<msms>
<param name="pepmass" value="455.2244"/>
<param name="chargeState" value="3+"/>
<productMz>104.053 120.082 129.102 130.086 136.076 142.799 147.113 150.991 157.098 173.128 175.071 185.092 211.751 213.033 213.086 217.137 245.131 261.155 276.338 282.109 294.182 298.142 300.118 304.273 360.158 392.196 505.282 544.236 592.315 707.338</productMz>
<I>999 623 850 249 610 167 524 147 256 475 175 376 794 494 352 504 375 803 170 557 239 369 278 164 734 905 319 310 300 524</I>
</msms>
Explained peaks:
104.05  Imm-M
392.20  y3
129.10  y1-H2O
261.16  y2
360.16  b3
282.11  internal DPS-H2O
147.11  y1
707.34  y6
217.14  a2
185.09  internal PS
245.13  b2
213.09  internal DP
505.28  y4
544.24  b5
592.32  y5
300.12  internal DPS
157.10  internal PS-CO
130.09  y1-NH3
Potential peptides:
- MLDPSIDSLMNK	0.99
Modifications: none | Chemical formula: C57H98N14O20S2 | Explained intensity: 68% | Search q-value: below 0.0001 | Taxon: Bacillus subtilis | Stretches of unproven order: M1-L2, P4-S5

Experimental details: Taxonomy: Bacillus subtilis subsp. subtilis str. 168. Sample conditions: strain: 168. For digestion, trypsin was used. The spectra were recorded on Q Exactive.